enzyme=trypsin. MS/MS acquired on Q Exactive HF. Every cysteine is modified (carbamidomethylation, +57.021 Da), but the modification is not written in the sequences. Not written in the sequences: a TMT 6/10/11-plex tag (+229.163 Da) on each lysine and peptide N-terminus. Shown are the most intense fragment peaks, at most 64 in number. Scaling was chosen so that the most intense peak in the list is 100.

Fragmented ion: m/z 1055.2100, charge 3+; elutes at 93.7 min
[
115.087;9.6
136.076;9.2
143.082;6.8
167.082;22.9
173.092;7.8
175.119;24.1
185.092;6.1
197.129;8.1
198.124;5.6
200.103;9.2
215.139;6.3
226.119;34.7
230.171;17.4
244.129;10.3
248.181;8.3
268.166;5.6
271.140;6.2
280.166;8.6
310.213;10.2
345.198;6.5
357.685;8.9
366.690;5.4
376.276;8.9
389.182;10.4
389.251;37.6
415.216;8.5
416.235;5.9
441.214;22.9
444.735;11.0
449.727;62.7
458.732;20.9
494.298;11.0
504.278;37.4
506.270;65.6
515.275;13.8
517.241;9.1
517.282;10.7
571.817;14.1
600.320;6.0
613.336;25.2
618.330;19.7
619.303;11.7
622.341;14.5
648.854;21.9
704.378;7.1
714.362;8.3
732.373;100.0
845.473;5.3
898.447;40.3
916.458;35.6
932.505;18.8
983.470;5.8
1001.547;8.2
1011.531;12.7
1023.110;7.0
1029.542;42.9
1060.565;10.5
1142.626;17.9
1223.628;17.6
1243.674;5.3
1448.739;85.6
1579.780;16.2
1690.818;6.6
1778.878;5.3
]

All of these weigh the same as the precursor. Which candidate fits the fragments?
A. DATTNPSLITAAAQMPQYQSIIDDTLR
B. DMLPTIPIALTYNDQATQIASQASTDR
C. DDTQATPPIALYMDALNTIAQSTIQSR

Option: A; peptide: DATTNPSLITAAAQMPQYQSIIDDTLR.

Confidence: 0.99
Fragment ions: y1 = 175.119; y3 = 389.251; y4 = 504.278; y5 = 619.303; y7 = 845.473; y8 = 932.505; y9 = 1060.565; y10 = 1223.628; y12 = 1448.739; y13 = 1579.780; y15 = 1778.878; b1 = 345.198; b2 = 416.235; b3 = 517.282; b4 = 618.330; b5 = 732.373; b7 = 916.458; b8 = 1029.542; b9 = 1142.626; b10 = 1243.674; y4-NH3++ = 244.129; y14-NH3 = 1690.818; b4-H2O = 600.320; b5-H2O = 714.362; b7-H2O = 898.447; b8-H2O = 1011.531; a5 = 704.378; a8 = 1001.547; internal AA-CO = 115.087; internal AA = 143.082; internal PS-H2O = 167.082; internal AT = 173.092; internal PS = 185.092; internal IT-H2O = 197.129; internal PQ-CO = 198.124; internal AQ = 200.103; internal IT = 215.139; internal PQ = 226.119; internal AAQ = 271.140; internal PQY = 389.182; internal PQYQ = 517.241; Y immonium = 136.076; cleaved tag = 230.171